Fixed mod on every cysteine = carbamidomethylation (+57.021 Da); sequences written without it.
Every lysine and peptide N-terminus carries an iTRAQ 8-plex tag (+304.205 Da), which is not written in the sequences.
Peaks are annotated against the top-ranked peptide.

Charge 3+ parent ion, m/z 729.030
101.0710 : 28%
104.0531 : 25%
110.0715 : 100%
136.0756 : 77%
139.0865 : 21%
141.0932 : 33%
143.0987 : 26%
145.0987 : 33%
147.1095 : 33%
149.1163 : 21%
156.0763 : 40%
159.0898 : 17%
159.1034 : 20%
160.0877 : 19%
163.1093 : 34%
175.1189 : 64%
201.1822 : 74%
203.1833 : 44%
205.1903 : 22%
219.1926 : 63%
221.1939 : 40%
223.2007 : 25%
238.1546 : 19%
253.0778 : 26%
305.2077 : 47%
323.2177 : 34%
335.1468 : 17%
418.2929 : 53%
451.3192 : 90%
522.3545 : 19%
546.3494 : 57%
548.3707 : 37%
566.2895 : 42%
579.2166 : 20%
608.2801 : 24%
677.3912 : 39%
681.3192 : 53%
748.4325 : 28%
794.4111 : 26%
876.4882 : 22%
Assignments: {"101.0710": "imm Q", "104.0531": "imm M", "136.0756": "imm Y", "175.1189": "y1", "418.2929": "b1", "546.3494": "b2", "566.2895": "y4", "677.3912": "b3", "681.3192": "y5", "748.4325": "b4", "794.4111": "y6", "876.4882": "b5"}
Matches:
- LQMAQSDANQIN(+0.98)N(+0.98)LYR (secure, 98%)
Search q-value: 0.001
Residues the ladder does not order: S6-Q10, N13-Y15

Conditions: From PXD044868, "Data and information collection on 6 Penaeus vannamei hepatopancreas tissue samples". Sample source (organism): Penaeus vannamei. Recorded for this sample: material: hepatopancreas; treatment: white spot syndrome virus infection; time: 12 h post infection. Enzyme: trypsin. Which instrument? Q Exactive HF.